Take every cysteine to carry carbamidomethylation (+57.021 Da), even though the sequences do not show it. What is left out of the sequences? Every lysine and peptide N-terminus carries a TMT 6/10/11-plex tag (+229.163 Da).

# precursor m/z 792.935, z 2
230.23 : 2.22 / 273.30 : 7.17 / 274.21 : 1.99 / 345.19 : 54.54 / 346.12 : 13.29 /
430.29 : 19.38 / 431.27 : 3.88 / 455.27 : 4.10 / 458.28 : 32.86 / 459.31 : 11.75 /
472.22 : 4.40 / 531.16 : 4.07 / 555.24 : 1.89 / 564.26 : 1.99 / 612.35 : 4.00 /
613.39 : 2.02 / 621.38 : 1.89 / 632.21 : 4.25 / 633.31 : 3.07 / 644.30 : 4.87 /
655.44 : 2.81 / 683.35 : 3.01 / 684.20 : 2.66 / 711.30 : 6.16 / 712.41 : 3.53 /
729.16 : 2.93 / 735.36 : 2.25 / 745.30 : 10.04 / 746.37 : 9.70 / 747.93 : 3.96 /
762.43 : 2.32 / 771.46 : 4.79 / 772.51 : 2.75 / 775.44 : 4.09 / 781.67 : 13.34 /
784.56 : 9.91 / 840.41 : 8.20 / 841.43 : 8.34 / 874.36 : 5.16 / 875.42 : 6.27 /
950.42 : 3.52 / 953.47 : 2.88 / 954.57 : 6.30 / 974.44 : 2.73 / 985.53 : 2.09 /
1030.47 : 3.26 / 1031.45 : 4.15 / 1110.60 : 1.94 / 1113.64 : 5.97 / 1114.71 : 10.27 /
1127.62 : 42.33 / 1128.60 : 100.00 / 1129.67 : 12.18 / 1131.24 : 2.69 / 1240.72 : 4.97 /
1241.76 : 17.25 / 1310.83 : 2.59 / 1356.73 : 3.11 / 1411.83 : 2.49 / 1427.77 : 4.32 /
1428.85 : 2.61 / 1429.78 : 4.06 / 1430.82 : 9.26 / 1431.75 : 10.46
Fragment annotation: 472.22 (y4); 632.21 (y5); 745.30 (y6); 874.36 (y7); 1030.47 (y9); 1127.62 (y10); 1240.72 (y11); 345.19 (b1); 458.28 (b2); 555.24 (b3); 612.35 (b4); 711.30 (b5); 840.41 (b6); 953.47 (b7); 1113.64 (b8); 455.27 (y4-NH3); 1110.60 (y10-NH3); 430.29 (a2); 683.35 (a5); 459.31 (b2 isotope); 613.39 (b4 isotope); 712.41 (b5 isotope)
Candidates, best first:
  N(+0.98)IPGVELCPVTR - confident, 98%
Backbone bonds with an ion: 8 of 11 | From protein: 60S ribosomal protein L4-B (PAPYR_3199, A0ABQ8UQ40) | Residues: 809-820 | Order not fixed by the main ion series: P9-R12

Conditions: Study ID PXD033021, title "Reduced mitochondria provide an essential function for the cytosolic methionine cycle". Taxonomy: Paratrimastix pyriformis. Peptides were produced with trypsin as the protease. Mass spectrometer Orbitrap Fusion, fragmentation CID. Fragment tolerance: 0.5 m/z.